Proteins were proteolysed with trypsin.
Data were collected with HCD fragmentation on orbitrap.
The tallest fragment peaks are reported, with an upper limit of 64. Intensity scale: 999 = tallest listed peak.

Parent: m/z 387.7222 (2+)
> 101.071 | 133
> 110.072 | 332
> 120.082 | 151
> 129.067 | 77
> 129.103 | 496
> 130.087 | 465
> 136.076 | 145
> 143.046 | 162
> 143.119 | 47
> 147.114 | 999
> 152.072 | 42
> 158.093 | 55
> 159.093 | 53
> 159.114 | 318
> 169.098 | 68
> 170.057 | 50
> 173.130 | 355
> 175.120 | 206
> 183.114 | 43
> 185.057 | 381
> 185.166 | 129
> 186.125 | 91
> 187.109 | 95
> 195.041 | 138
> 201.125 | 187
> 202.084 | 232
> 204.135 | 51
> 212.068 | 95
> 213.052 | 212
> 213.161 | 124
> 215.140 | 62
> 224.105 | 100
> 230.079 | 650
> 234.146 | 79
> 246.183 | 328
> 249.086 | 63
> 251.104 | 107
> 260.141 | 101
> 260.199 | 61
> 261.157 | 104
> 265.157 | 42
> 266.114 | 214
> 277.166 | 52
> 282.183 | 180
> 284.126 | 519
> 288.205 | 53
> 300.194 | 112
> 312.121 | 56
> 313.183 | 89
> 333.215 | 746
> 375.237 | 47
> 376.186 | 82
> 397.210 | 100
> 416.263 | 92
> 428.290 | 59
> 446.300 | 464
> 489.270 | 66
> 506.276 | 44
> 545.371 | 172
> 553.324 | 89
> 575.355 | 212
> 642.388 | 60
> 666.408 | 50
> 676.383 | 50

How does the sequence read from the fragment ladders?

Charge 2+ and m/z 387.7222 put the neutral mass of the precursor at 773.430 Da.

y series, C-terminal end first, starting from the mass of water plus a proton (19.018):
y1 147.114: +128.096 = K
y2 246.183: +99.069 = V
y3 333.215: +87.032 = S
y4 446.300: +113.085 = L/I
y5 545.371: +99.071 = V
Subtract the last y ion from the whole peptide (MH+): 229.07 = a gap that could be D + N

That gives [229.07]VLSVK; these steps do not settle the rest. Mass does not tell L from I, so L stands for either.

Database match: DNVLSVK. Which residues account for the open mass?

229.07 Da is DN, whose residues add up to 229.070.
The whole peptide comes to 773.428 Da, against 773.430 measured.

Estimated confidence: very strong
Peak labels:
129.103 → y(1)-H2O
130.087 → y(1)-NH3
147.114 → y(1)
159.114 → int. SV-CO
169.098 → int. SV-H2O
173.130 → int. LS-CO
183.114 → int. LS-H2O
185.166 → int. VL-CO
187.109 → int. SV
201.125 → int. LS
202.084 → a(2)
212.068 → b(2)-H2O
213.052 → b(2)-NH3
213.161 → int. VL
215.140 → y(4)-NH3 2+
230.079 → b(2)
246.183 → y(2)
282.183 → int. VLS-H2O
300.194 → int. VLS
312.121 → b(3)-NH3
333.215 → y(3)
428.290 → y(4)-H2O
446.300 → y(4)
545.371 → y(5)
642.388 → y(6)-NH3